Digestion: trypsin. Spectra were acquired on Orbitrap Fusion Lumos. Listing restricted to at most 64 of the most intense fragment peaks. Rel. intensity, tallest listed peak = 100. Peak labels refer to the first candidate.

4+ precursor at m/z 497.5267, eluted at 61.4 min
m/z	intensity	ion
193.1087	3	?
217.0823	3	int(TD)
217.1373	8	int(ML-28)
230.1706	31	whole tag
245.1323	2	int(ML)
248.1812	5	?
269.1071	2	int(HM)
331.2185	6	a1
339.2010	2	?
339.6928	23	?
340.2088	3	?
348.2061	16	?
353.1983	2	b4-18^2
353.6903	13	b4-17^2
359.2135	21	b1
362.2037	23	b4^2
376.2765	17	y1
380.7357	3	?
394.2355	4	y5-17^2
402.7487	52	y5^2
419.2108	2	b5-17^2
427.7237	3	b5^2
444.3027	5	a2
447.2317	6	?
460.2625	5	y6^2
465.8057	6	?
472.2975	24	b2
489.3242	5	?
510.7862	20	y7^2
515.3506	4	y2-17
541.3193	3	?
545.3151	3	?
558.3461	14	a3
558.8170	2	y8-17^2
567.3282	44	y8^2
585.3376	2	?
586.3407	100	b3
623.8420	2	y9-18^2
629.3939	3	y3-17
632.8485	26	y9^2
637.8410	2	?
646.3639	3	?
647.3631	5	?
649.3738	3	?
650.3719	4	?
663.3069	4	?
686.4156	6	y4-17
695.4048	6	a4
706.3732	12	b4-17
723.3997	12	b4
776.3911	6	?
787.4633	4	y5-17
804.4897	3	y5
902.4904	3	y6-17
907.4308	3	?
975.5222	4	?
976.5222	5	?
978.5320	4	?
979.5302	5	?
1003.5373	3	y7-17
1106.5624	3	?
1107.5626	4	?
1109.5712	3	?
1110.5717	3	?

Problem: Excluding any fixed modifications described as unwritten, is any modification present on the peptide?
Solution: Reportable modification: yes; a TMT 6/10/11-plex tag on the N-terminus and a TMT 6/10/11-plex tag on K13.

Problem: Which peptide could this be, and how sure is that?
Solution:
1) [TMT6plex]-ELNHMLTDTGNRK[TMT6plex] (99%)

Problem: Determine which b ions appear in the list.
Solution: b1, b2, b3, b4 and b5.

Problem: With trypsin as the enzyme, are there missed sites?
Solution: Number missed: 1, directly after R12.

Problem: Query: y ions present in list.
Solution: y1, y5, y6, y7, y8 and y9.